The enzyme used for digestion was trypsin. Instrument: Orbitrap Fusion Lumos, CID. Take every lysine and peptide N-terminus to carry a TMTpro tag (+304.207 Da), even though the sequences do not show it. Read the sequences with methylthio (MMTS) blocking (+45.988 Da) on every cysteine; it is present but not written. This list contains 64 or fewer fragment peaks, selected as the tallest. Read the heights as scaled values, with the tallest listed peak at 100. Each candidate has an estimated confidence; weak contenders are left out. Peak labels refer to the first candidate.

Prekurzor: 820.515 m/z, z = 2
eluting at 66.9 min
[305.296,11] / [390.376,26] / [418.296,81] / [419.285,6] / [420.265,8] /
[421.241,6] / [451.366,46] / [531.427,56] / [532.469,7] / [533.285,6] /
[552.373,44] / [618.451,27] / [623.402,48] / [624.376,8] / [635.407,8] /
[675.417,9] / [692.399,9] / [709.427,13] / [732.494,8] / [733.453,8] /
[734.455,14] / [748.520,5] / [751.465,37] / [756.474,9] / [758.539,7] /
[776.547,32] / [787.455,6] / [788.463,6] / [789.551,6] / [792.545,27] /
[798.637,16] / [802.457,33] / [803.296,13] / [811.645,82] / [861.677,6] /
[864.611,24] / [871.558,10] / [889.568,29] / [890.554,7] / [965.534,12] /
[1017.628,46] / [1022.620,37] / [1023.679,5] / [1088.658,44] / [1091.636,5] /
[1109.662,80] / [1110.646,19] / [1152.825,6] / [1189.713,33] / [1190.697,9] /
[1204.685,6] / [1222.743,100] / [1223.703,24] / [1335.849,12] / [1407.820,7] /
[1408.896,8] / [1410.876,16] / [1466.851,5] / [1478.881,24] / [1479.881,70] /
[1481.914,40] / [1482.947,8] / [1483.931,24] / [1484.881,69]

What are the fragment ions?
552.373 y2; 623.402 y3; 751.465 y4; 1022.620 y7; 1109.662 y8; 1222.743 y9; 418.296 b1; 675.417 b4; 889.568 b6; 1017.628 b7; 1088.658 b8; 1189.713 b9; 733.453 y4-H2O; 734.455 y4-NH3; 1091.636 y8-H2O; 1204.685 y9-H2O; 871.558 b6-H2O; 1190.697 b9 13C

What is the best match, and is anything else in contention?
1. IISGTLQATK, 0.99

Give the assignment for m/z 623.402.
What appears at m/z 623.402 is y3, namely the last 3 residues (ATK), charge 1+.

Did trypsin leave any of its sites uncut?
No.

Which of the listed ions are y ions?
y2, y3, y4, y7, y8 and y9.

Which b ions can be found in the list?
b1, b4, b6, b7, b8 and b9.